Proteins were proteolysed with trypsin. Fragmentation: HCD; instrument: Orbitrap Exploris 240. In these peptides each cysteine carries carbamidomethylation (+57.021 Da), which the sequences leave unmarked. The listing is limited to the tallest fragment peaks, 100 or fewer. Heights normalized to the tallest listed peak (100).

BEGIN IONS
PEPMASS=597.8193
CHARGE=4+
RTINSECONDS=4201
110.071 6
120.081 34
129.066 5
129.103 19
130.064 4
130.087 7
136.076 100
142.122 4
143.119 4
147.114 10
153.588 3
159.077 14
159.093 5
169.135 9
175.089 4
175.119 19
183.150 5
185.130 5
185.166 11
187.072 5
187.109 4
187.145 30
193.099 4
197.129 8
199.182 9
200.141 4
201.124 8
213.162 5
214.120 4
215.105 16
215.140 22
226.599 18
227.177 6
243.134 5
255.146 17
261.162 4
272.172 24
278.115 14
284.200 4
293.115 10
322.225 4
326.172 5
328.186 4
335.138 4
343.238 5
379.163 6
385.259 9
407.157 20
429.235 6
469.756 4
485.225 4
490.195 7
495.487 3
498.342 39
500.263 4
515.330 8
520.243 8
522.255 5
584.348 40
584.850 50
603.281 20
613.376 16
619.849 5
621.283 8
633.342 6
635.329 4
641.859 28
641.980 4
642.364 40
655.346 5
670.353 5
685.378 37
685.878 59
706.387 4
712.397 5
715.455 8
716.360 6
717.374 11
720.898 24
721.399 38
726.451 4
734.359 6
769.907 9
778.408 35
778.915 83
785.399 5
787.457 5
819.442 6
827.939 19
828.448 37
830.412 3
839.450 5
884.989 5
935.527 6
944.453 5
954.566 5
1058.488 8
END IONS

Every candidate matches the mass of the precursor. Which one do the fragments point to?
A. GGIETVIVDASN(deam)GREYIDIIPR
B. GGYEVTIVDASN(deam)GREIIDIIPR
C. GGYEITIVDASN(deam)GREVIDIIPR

Answer: C (GGYEITIVDASN(deam)GREVIDIIPR). Match counts for b and y ions: 7 for A, 8 for B and 17 for C.

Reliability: secure, 99%
Peak identities: 136.076 imm Y | 175.119 y1 | 255.146 y2-NH3 | 272.172 y2 | 278.115 b3 | 328.186 internal IVD | 379.163 a4 | 385.259 y3 | 407.157 b4 | 429.235 internal TIVD | 498.342 y4 | 520.243 b5 | 584.348 y10++ | 584.850 y10++ iso1 | 603.281 b6-H2O | 613.376 y5 | 621.283 b6 | 633.342 y11-NH3++ | 641.859 y11++ | 642.364 y11++ iso1 | 685.378 y12++ | 685.878 y12++ iso1 | 716.360 b7-H2O | 720.898 y13++ | 721.399 y13++ iso1 | 726.451 y6 | 769.907 y14-NH3++ | 778.408 y14++ | 819.442 y15-NH3++ | 827.939 y15++ | 828.448 y15++ iso1 | 954.566 y8